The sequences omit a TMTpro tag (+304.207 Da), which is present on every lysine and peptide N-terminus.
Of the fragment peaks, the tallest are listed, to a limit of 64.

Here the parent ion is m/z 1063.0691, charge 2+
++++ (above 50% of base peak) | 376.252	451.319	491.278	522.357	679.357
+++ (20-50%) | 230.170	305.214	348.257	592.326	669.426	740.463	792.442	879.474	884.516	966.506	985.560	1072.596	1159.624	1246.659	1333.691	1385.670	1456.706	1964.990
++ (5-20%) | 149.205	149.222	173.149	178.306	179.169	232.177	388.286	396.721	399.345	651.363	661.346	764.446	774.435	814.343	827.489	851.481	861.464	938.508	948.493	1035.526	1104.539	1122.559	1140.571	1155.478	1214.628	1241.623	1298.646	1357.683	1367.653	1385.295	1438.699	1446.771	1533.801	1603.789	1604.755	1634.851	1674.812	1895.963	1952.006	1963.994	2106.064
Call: ADTSLSSSSTGSAFAK
Reliability: 99%
Close rivals: none
Mass error: +1.9 ppm | Backbone bonds with an ion: 15 of 15 | Protein's organism: Mus musculus | Measured neutral mass: 2124.124 Da | Termini: one end was not made by the enzyme | Residues the ladder does not order: none
Assigned peaks: 305.214 -> tag ion; 348.257 -> a1; 376.252 -> b1; 451.319 -> y1; 491.278 -> b2; 522.357 -> y2; 592.326 -> b3; 651.363 -> a4; 661.346 -> b4-H2O; 669.426 -> y3; 679.357 -> b4; 740.463 -> y4; 764.446 -> a5; 774.435 -> b5-H2O; 792.442 -> b5; 827.489 -> y5; 851.481 -> a6; 861.464 -> b6-H2O; 879.474 -> b6; 884.516 -> y6; 938.508 -> a7; 948.493 -> b7-H2O; 966.506 -> b7; 985.560 -> y7; 1035.526 -> b8-H2O; 1072.596 -> y8; 1122.559 -> b9-H2O; 1140.571 -> b9; 1159.624 -> y9; 1241.623 -> b10; 1246.659 -> y10; 1298.646 -> b11; 1333.691 -> y11; 1357.683 -> a12; 1367.653 -> b12-H2O; 1385.670 -> b12; 1438.699 -> b13-H2O; 1446.771 -> y12; 1456.706 -> b13; 1533.801 -> y13; 1603.789 -> b14; 1634.851 -> y14; 1674.812 -> b15

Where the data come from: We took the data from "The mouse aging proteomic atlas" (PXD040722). Organism: Mus musculus. Conditions of this sample: strain: C57BL/6J; genotype: wild type; mixed in run: ages 6, 15, 24 and 30 months. Digestion of the proteins employed trypsin. Instrument of acquisition: Orbitrap Fusion Lumos.